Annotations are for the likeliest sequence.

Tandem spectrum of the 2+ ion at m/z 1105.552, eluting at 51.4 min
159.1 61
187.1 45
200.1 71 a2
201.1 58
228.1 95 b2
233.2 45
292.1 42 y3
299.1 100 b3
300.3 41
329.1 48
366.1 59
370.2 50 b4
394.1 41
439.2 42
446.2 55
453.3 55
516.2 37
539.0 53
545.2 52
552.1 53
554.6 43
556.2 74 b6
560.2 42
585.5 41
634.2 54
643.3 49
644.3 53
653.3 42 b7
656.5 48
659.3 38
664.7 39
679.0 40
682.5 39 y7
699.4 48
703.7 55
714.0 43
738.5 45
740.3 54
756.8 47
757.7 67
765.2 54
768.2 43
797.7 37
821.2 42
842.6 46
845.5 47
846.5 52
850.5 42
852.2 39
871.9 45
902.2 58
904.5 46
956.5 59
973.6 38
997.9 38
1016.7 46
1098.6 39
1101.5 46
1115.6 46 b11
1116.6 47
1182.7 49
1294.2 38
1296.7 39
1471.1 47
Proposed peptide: NLAAGEPYSLVTLQAAGYVSAD (prob. 0.65) / none of these (prob. 0.35)
Neutral mass: 2209.089 Da

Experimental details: Recorded for this sample: organism: Ruminiclostridium cellulolyticum + Desulfovibrio vulgaris + Methanospirillum hungatei + Methanosaeta concilii; strain: H10 + Hildenborough + JF-1 + GP6; material: cells (quad-culture cell pellet); medium: modified VM medium with 10 g/L cellulose. Proteolysis: trypsin. Acquisition details: instrument LTQ Orbitrap Elite, fragmentation HCD. Expect fragment mass errors of up to 0.5 m/z.